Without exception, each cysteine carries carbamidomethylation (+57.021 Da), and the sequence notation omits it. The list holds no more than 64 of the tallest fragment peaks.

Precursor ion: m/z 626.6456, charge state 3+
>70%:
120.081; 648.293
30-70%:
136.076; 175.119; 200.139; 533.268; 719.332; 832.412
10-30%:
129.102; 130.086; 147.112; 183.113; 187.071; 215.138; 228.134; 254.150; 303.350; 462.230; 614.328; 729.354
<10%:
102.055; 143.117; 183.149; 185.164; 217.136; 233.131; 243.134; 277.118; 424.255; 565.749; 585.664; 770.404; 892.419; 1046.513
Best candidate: NLTIEQAFELADASAER
Chance of being right: 0.99
Formula: C80H128N22O30
Calculated mass: 1876.9167 Da
Mass error: -0.9 ppm
Intensity explained: 70%
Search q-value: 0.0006
From protein: Aconitate hydratase B (acnB, B9L6J0)
Location: 582-598
Precursor neutral mass: 1876.915 Da
Residues the ladder does not order: N1-L2, T3-A7, F8-E9, S14-E16
Assigned peaks: y1+ +R (175.119); y4+ +SAE (462.230); y5+ +A (533.268); y6+ +D (648.293); y7+ +A (719.332); y8+ +L (832.412); b2+ +NL (228.134); b7+ (770.404); b9+ +FE (1046.513); b4-H2O+ (424.255); a2+ (200.139); int AD (187.071); int LT (215.138); int IE (243.134); int FE (277.118); immonium E (102.055); immonium F (120.081)

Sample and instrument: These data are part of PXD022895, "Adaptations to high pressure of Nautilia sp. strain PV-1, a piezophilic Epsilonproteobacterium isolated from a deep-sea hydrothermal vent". Sample species: Nautilia sp. PV-1. Sample conditions: strain: PV-1; material: cells; genome: NZ_CP026530. The peptides result from digestion with trypsin. Measured on Q Exactive HF.